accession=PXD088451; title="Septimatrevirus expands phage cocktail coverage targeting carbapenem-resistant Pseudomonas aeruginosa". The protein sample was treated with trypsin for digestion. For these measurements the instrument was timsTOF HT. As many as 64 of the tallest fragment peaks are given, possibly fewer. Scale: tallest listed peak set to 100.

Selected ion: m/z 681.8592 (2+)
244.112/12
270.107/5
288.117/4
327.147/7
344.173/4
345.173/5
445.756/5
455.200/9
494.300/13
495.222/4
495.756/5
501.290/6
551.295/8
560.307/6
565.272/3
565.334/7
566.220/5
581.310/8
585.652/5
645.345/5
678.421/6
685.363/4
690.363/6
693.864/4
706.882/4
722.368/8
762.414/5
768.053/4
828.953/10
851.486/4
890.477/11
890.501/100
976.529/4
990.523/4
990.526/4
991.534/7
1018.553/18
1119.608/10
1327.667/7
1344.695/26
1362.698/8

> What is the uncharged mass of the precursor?
The m/z less the proton mass (1.00728), all multiplied by 2, is 1361.704 Da.

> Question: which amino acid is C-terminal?
K, that is, lysine.

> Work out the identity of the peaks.
b2 244.112 | b3-H2O 327.147 | y8^2 445.756 | b4-H2O 455.200 | y4 494.300 | y10-H2O^2 551.295 | y10^2 560.307 | y5 565.334 | y6 678.421 | y8 890.501 | y9 1018.553 | y10 1119.608

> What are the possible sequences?
GWTQPDLASFLK [99%]